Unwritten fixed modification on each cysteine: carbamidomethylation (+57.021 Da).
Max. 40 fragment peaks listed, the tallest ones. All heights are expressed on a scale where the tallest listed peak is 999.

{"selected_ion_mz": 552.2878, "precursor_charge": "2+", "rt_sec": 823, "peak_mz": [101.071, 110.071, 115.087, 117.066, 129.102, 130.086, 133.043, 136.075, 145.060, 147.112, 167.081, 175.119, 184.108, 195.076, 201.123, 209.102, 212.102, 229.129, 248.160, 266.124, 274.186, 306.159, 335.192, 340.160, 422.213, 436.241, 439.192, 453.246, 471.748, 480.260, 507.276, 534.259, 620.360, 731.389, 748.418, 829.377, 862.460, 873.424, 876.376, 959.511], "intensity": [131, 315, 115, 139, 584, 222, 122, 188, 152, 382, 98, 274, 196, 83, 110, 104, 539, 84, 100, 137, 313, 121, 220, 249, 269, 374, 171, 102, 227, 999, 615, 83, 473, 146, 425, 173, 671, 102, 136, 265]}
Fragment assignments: 147.11: y1 +K, 248.16: y2 +T, 335.19: y3 +S, 436.24: y4 +T, 507.28: y5 +A, 620.36: y6 +L, 748.42: y7 +Q, 862.46: y8 +N, 959.51: y9 +P, 480.26: y9²⁺, 145.06: b2 +GS, 129.10: y1-H2O, 130.09: y1-NH3, 731.39: y7-NH3, 471.75: y9-NH3²⁺, 117.07: a2, 184.11: internal PN-CO, 212.10: internal PN, 340.16: internal PNQ, 453.25: internal PNQL, 101.07: imm Q
Peptide call: GSPNQLATSTK
Estimated probability: 99%
Molecular formula: C45H78N14O18
Precursor mass error: -0.7 ppm
Share of listed intensity explained: 71%
Bonds covered: 9 of 10
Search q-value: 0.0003
Protein: Talin-2-like (LOC116304195, A0A6P8IU60)
Location: 1283-1293
Order not fixed by the main ion series: G1-S2

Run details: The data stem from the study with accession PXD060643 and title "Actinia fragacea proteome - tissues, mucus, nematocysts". The sample under study is from Actinia fragacea. Digestion: trypsin. Data were collected on Q Exactive HF.